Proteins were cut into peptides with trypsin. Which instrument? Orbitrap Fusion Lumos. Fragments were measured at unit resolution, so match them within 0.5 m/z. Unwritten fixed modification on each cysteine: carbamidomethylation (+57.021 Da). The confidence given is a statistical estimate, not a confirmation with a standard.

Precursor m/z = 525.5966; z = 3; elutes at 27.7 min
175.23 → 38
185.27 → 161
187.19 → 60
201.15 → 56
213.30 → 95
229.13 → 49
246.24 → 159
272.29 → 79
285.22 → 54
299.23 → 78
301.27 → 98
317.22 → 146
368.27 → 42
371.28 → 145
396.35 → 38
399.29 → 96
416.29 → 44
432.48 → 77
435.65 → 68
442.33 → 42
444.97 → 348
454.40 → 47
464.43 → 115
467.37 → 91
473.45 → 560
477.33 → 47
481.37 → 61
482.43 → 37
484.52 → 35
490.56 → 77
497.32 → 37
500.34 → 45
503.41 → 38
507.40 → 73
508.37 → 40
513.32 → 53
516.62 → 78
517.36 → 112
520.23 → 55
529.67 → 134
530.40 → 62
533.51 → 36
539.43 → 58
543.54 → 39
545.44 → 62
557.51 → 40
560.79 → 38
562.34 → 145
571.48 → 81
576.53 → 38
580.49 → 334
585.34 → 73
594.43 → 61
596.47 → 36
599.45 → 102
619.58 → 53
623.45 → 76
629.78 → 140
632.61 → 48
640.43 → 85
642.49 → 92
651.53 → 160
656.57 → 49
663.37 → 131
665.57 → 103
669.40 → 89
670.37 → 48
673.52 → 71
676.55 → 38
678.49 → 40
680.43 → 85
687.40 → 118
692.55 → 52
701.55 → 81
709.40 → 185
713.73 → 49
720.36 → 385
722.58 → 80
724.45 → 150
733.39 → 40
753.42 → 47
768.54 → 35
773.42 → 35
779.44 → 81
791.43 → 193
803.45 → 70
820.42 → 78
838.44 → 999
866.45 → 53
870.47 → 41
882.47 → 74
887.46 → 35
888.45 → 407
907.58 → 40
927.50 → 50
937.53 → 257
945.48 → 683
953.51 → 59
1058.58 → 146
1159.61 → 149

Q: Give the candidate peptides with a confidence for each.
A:
- MNAVTLGPAGTYSHR (high, 99%)

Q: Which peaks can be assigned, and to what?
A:
y1: 175.23
y3: 399.29
y4: 562.34
y5: 663.37
y6: 720.36
y7: 791.43
y7²⁺: 396.35
y8: 888.45
y8²⁺: 444.97
y9: 945.48
y9²⁺: 473.45
y10: 1058.58
y10²⁺: 529.67
y11: 1159.61
y11²⁺: 580.49
y12²⁺: 629.78
y13²⁺: 665.57
y14²⁺: 722.58
b2: 246.24
b3: 317.22
b4: 416.29
b5: 517.36
b7: 687.40
y9-H2O²⁺: 464.43
y11-H2O²⁺: 571.48
b2-NH3: 229.13
b7-H2O: 669.40